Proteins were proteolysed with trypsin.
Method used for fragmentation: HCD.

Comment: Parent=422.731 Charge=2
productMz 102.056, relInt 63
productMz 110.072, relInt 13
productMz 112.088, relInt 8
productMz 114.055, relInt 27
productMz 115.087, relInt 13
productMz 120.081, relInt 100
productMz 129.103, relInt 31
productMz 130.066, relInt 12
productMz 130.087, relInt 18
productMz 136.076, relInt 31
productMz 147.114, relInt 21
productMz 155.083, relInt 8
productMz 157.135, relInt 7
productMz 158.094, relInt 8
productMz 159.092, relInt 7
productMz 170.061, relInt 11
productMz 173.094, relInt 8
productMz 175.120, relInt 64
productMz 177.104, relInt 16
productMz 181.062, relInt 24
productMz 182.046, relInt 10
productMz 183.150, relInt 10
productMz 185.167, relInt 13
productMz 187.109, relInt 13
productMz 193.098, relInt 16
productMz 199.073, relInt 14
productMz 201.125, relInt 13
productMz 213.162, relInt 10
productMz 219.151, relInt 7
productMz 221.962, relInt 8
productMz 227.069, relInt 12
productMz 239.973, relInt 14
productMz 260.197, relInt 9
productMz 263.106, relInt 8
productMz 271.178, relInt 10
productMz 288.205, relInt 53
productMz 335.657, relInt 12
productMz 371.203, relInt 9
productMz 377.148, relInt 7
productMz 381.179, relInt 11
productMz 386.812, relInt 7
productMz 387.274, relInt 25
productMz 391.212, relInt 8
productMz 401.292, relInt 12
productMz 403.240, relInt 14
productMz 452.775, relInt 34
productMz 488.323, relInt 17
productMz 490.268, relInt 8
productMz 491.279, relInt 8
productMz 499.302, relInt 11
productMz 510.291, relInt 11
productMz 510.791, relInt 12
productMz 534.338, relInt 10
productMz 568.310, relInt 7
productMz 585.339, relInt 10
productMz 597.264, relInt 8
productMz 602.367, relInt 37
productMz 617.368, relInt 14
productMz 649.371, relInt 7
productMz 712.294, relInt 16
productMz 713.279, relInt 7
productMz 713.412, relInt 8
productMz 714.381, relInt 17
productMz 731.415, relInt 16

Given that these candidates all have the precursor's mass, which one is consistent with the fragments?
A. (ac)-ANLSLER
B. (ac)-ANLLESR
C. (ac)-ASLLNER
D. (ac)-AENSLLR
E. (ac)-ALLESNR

D, i.e. (ac)-AENSLLR.

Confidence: 0.99
Peaks accounted for: {"102.056": "immonium E", "112.088": "immonium R-NH3", "114.055": "b_1+", "158.094": "y_1-NH3+", "175.120": "y_1+", "271.178": "y_2-NH3+", "288.205": "y_2+", "401.292": "y_3+", "488.323": "y_4+", "585.339": "y_5-NH3+", "602.367": "y_5+", "713.412": "y_6-H2O+", "714.381": "y_6-NH3+", "731.415": "y_6+"}